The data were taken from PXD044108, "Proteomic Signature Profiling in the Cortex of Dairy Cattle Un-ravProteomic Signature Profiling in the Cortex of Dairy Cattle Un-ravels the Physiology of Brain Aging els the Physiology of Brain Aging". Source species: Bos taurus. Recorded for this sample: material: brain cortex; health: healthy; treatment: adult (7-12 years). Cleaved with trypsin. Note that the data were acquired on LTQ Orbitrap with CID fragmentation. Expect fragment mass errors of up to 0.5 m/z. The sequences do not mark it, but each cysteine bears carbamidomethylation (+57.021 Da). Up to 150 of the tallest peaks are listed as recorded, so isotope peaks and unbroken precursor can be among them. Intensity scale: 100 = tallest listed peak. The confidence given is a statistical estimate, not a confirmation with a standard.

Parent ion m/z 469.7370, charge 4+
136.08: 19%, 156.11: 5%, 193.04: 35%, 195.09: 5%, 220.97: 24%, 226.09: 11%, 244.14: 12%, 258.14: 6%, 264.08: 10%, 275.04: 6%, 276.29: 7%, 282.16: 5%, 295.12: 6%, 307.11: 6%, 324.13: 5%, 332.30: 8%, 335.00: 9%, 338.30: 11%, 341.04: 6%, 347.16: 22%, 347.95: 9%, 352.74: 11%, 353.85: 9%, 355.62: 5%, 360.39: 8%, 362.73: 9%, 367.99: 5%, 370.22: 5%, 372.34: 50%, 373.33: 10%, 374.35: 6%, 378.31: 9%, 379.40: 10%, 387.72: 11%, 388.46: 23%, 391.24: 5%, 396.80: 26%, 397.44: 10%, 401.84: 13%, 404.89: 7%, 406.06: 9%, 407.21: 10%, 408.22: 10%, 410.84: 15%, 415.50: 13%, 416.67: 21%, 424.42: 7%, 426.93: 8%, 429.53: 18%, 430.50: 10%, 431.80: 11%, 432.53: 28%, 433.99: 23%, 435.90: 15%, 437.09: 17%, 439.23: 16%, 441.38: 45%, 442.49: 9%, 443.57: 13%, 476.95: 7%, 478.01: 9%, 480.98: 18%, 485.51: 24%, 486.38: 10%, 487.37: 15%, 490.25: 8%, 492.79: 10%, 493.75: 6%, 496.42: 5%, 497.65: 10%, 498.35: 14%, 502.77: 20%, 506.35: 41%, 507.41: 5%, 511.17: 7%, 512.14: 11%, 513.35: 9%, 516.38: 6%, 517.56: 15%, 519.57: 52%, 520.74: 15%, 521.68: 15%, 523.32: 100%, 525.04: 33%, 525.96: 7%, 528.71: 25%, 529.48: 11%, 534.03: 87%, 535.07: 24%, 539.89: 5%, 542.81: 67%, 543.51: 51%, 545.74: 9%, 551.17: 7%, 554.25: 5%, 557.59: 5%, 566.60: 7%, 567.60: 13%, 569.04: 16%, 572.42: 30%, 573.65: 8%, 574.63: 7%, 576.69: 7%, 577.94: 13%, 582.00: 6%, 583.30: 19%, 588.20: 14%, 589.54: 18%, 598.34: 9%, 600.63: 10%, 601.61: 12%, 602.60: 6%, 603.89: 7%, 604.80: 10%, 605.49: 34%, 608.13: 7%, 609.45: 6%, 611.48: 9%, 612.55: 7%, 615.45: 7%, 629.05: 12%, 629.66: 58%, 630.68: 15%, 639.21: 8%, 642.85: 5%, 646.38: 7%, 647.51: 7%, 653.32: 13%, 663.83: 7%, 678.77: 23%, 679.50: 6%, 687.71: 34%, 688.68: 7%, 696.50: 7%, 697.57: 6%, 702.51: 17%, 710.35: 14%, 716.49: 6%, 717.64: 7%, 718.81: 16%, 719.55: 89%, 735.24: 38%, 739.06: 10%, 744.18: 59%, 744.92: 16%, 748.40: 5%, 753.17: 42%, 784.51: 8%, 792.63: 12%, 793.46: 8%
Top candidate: DGHHAARTTHYGSLPQK, probability 0.98
Calculated monoisotopic mass: 1874.9136 Da
Precursor error: +2.8 ppm
Matched intensity: 19%
Backbone bonds with an ion: 6 of 16
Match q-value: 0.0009
From protein: Myelin basic protein (MBP, P02687)
Position in protein: 57-73
Order not fixed by the main ion series: D1-H3, H4-H10, P15-K17
Fragment annotation:
136.08 imm(Y)
372.34 y3
373.33 y3 M+1
485.51 y4
486.38 y4 M+1
523.32 y14³⁺
542.81 b10²⁺
572.42 y5
629.66 y6
630.68 y6 M+1
753.17 b14²⁺
792.63 y7
793.46 y7 M+1